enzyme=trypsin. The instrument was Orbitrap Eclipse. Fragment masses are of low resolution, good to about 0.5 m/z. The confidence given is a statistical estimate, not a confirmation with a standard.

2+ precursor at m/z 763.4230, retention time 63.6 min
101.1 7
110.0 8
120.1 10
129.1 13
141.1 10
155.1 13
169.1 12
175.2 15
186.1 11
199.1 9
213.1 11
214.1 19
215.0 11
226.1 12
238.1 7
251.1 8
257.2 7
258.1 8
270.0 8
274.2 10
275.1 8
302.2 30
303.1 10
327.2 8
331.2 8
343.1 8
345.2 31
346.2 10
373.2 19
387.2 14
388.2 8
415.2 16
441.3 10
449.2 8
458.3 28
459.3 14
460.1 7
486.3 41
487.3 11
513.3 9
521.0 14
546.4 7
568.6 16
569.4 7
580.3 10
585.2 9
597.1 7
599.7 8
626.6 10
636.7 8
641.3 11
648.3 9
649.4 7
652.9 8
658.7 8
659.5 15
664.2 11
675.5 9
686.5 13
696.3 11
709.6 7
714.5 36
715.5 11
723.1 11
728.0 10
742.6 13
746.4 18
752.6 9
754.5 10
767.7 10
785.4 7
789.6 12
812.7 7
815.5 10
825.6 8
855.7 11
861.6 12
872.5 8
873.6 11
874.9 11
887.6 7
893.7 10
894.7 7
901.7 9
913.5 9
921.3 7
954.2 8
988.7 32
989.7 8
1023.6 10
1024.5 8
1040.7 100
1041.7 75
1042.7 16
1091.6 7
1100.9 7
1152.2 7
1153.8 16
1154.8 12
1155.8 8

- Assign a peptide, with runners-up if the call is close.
  1. APGFLPASAPASALQK: near certain

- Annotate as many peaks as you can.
  immonium F 120.1, y1-H2O 129.1, a2 141.1, b2 169.1, b3 226.1, y2-H2O 257.2, a4 345.2, b4 373.2, y4-H2O 441.3, a5 458.3, b5 486.3, b5 M+1 487.3, y11++ 521.0, y5 546.4, y7 714.5, y7 M+1 715.5, y15++ 728.0, precursor-H2O++ 754.5, y8 785.4, b9 812.7, y9 872.5, y11-NH3 1023.6, y11-NH3 M+1 1024.5, y11 1040.7, y11 M+1 1041.7, y12 1153.8, y12 M+1 1154.8

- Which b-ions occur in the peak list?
  b2, b3, b4, b5 and b9.

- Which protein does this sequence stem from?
  CRAL/TRIO domain-containing protein (TGME49_297180, S8FEB8), residues 568 to 583.

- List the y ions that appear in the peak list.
  y5, y7, y8, y9, y11, y12 and y15.